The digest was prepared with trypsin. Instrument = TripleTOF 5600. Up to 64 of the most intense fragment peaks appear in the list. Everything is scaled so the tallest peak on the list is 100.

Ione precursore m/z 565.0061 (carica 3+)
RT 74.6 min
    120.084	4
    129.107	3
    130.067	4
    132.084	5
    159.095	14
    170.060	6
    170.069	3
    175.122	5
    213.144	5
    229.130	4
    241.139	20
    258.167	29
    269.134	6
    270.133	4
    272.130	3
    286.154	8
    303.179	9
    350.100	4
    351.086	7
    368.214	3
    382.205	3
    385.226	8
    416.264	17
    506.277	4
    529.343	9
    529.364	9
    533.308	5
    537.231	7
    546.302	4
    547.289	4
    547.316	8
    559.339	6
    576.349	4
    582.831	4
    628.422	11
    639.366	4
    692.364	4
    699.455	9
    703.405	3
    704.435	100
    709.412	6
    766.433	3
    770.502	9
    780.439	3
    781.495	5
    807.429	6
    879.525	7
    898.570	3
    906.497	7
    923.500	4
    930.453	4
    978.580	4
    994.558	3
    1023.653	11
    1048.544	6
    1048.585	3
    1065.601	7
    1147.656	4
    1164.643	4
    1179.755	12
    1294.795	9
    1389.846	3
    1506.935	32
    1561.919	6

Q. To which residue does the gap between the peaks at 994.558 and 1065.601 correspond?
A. The gap equals 71.043 and corresponds to alanine (A), which has a residue mass of 71.037.

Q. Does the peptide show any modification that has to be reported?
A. No, none.

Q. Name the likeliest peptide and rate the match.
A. WVLDRPGVAAVILGAR
Confidence in the match: very high

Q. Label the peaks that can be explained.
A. [(159.095, "immonium W"), (175.122, "y1"), (229.130, "y2-NH3"), (258.167, "a2"), (286.154, "b2"), (303.179, "y3"), (416.264, "y4"), (529.343, "y5"), (533.308, "b10^2+"), (559.339, "prec-NH3^3+"), (582.831, "b11^2+"), (628.422, "y6"), (639.366, "b12^2+"), (699.455, "y7"), (704.435, "y14^2+"), (770.502, "y8"), (807.429, "b7-NH3"), (906.497, "b8-NH3"), (923.500, "b8"), (994.558, "b9"), (1023.653, "y11"), (1048.544, "b10-NH3"), (1065.601, "b10"), (1164.643, "b11"), (1179.755, "y12"), (1389.846, "y14-H2O"), (1506.935, "y15")]

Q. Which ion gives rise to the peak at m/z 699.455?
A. For m/z 699.455, the assignment is y7: the last 7 residues (AVILGAR), charge 1+.

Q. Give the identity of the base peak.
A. The peak at m/z 704.435 is assigned to y14^2+, which represents the last 14 residues (LDRPGVAAVILGAR), charge 2+.

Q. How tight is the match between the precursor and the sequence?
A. Calculated m/z 565.0018 implies an error of +7.6 ppm.

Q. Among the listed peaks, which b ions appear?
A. b2, b8, b9, b10, b11 and b12.